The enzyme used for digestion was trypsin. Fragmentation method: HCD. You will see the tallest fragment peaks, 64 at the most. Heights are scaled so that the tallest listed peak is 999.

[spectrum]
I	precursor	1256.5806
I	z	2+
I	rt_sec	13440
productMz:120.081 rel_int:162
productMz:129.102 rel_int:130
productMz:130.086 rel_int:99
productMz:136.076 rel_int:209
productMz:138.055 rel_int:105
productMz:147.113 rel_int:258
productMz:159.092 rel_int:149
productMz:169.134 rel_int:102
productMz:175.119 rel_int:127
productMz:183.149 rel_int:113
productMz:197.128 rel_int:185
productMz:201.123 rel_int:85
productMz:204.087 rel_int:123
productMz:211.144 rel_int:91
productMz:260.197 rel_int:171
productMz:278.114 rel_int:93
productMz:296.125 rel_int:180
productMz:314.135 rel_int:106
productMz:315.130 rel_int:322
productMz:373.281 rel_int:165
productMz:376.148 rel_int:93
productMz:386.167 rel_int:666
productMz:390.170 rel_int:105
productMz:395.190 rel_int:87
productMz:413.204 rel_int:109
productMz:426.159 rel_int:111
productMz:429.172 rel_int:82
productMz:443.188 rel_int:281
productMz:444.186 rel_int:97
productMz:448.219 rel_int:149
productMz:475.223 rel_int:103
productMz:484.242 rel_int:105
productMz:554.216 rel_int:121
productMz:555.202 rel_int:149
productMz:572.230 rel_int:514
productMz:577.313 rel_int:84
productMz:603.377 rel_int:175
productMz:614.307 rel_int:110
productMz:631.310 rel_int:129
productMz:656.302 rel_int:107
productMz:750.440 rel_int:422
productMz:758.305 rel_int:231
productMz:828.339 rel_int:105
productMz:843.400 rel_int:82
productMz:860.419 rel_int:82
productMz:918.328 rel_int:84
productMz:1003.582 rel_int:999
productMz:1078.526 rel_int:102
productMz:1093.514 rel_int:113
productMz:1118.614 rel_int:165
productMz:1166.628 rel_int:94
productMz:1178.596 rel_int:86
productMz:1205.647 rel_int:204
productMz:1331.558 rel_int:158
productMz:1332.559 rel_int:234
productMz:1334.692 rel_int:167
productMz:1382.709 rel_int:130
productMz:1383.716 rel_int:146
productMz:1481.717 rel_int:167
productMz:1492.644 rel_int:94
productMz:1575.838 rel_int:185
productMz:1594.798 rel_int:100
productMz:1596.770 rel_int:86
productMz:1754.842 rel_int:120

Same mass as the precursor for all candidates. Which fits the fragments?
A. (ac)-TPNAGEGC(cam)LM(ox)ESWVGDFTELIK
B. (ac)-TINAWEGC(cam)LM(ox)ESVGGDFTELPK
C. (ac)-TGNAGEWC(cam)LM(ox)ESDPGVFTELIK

C

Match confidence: 0.99
Labelled peaks:
ion	m/z
imm(F)	120.081
y1-H2O	129.102
y1-NH3	130.086
y1	147.113
imm(W)	159.092
y2	260.197
b3	315.130
y3	373.281
b4	386.167
internal LM(ox)E	390.170
b5-NH3	426.159
b5	443.188
internal AGEW	444.186
b6-H2O	554.216
b6-NH3	555.202
b6	572.230
internal PGVFTE	631.310
y6	750.440
b7	758.305
y9	1003.582
y10	1118.614
y11	1205.647
y12	1334.692
y13	1481.717
y14	1594.798
y15	1754.842